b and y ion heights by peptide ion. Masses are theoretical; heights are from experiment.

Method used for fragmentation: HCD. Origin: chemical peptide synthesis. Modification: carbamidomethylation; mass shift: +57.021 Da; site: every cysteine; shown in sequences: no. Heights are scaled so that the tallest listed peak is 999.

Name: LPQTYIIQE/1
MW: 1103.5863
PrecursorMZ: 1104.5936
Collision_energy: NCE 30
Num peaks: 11
211.144 70 b2
276.119 90 y2
339.203 120 b3
389.203 70 y3
440.250 250 b4
502.287 20 y4
603.314 999 b5
716.398 719 b6
829.482 150 b7
957.540 60 b8
991.509 50 y8

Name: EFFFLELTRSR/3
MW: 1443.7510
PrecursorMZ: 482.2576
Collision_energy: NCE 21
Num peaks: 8
260.154 20 y4 2+
277.118 50 b2
316.696 60 y5 2+
381.217 320 y6 2+
437.759 869 y7 2+
511.293 999 y8 2+
584.827 719 y9 2+
658.362 30 y10 2+

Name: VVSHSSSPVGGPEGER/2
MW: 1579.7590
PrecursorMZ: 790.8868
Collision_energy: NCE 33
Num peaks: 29
175.119 100 y1
199.144 110 b2
286.176 30 b3
361.183 160 y3
423.235 190 b4
510.267 210 b5
587.278 70 y5
597.299 80 b6
639.310 200 b14 2+
644.300 110 y6
648.302 649 y13 2+
684.331 160 b7
691.818 739 y14 2+
701.321 330 y7
741.353 130 y15 2+
781.384 10 b8
800.390 60 y8
880.452 100 b9
897.442 919 y9
937.474 40 b10
984.474 380 y10
994.495 30 b11
1071.506 649 y11
1158.539 999 y12
1220.591 30 b13
1277.612 20 b14
1295.597 80 y13
1382.630 190 y14
1406.655 20 b15

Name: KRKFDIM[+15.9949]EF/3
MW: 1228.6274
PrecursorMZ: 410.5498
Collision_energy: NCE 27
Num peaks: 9
166.086 595 y1
285.203 11 b2
295.129 11 y2
338.200 74 b5 2+
394.742 181 b6 2+
468.260 797 b7 2+
532.781 999 b8 2+
675.394 64 b5
788.478 42 b6

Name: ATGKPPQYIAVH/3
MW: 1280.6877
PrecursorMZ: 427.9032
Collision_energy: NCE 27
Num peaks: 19
156.077 330 y1
173.092 160 b2
255.145 60 y2
326.182 90 y3
414.224 70 y7 2+
439.266 80 y4
455.261 20 b5
462.751 999 y8 2+
514.282 10 b10 2+
526.798 20 y9 2+
552.314 10 b6
555.309 160 y10 2+
602.330 100 y5
605.833 100 y11 2+
680.373 30 b7
730.388 10 y6
827.441 80 y7
843.436 10 b8
924.494 220 y8

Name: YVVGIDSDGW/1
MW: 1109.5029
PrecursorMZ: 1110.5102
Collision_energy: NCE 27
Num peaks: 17
205.097 80 y1
262.119 200 y2
263.139 619 b2
362.207 260 b3
377.146 100 y3
419.229 789 b4
464.178 140 y4
532.313 390 b5
579.205 310 y5
647.340 270 b6
692.289 170 y6
734.372 100 b7
749.310 579 y7
848.378 999 y8
849.399 320 b8
906.420 150 b9
947.447 60 y9

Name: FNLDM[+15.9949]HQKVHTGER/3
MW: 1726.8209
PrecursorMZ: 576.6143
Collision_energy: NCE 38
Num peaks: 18
175.119 430 y1
262.119 729 b2
300.148 170 y5 2+
361.183 290 y3
413.730 40 y7 2+
462.231 649 y4
477.759 50 y8 2+
490.230 40 b4
546.289 480 y9 2+
599.290 999 y5
619.807 130 y10 2+
677.320 140 y11 2+
698.358 659 y6
733.862 160 y12 2+
790.884 40 y13 2+
826.453 579 y7
954.512 500 y8
1091.570 120 y9

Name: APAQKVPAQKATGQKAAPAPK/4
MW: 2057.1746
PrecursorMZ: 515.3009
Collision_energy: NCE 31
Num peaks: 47
147.113 269 y1
169.097 577 b2
206.631 77 y4 2+
240.134 307 b3
244.166 922 y2
315.203 77 y3
341.716 115 y7 2+
346.708 77 b7 2+
368.193 115 b4
382.227 77 b8 2+
412.255 423 y4
434.256 38 y9 2+
446.256 38 b9 2+
483.293 384 y5
484.780 154 y10 2+
488.616 538 y15 3+
496.288 307 b5
502.291 230 b15 3+
510.303 192 b10 2+
520.298 423 y11 2+
521.639 115 y16 3+
525.970 230 b16 3+
545.822 38 b11 2+
549.649 115 b17 3+
554.330 577 y6
564.337 192 y17 3+
582.000 307 b18 3+
584.346 346 y12 2+
595.356 269 b6
596.346 192 b12 2+
605.679 192 b19 3+
607.023 154 y18 3+
624.857 38 b13 2+
630.702 692 y19 3+
638.030 77 b20 3+
648.375 154 y13 2+
663.053 307 y20 3+
682.425 115 y7
683.894 115 y14 2+
688.886 77 b14 2+
732.420 999 y15 2+
763.446 38 b8
781.954 192 y16 2+
788.452 38 b16 2+
823.970 77 b17 2+
846.002 77 y17 2+
1039.589 38 y11

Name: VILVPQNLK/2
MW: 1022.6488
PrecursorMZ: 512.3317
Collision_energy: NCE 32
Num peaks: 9
213.160 420 b2
300.179 70 y5 2+
326.244 200 b3
374.240 90 y3
502.298 20 y4
599.351 999 y5
698.420 210 y6
811.504 330 y7
924.588 30 y8

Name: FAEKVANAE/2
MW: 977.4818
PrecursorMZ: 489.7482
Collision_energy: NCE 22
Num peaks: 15
148.060 440 y1
219.098 170 y2
219.113 450 b2
333.140 130 y3
348.155 110 b3
380.695 60 y7 2+
404.178 50 y4
416.222 300 b8 2+
476.250 60 b4
503.246 40 y5
575.319 80 b5
631.341 170 y6
646.356 170 b6
760.399 999 b7
831.436 639 b8